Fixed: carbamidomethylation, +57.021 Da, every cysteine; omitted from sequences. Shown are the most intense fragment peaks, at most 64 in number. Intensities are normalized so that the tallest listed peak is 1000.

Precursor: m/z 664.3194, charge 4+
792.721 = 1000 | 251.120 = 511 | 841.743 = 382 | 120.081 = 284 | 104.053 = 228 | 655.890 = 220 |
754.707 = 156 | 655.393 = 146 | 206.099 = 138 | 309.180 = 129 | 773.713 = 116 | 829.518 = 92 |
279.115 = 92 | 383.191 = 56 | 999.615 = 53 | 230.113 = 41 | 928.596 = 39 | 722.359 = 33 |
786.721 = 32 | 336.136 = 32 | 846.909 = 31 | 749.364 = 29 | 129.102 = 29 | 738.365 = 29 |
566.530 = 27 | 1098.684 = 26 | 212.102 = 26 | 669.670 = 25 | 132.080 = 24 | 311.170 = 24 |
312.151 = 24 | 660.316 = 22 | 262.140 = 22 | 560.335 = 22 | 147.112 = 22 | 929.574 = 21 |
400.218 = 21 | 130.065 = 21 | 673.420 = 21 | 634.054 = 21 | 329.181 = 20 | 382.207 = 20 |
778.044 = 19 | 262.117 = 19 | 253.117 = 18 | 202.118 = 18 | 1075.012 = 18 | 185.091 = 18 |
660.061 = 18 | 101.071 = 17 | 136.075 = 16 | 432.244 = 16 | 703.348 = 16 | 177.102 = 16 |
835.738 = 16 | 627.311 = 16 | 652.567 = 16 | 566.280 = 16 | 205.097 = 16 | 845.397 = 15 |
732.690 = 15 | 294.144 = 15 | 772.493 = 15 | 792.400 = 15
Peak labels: 104.053 = M immonium; 120.081 = F immonium; 136.075 = Y immonium; 177.102 = int. FG-CO; 185.091 = int. PS; 205.097 = int. FG; 212.102 = int. GGP; 230.113 = int. GTA; 251.120 = a2; 262.117 = int. FGG; 279.115 = b2; 336.136 = b3; 627.311 = y5; 660.061 = precursor-NH3 4+; 660.316 = precursor-NH3 4+ 13C; 669.670 = y18 3+; 703.348 = y19 3+; 722.359 = y20 3+; 754.707 = y21 3+; 773.713 = y22 3+; 792.721 = y23 3+; 841.743 = y24 3+; 846.909 = y15 2+
Best match: MFGGPGTASRPSSSRSYVTTSTRTY
Est. probability: 90%
Modified residues: none; Formula: C112H176N34O39S; Intensity explained: 67%; Backbone bonds with an ion: 9 of 24; Species: Homo sapiens; Measured neutral mass: 2653.248 Da; Order taken from the database: A8-R10, P11-T20, S21-Y25

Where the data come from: The material is from Homo sapiens. Fragmentation by HCD.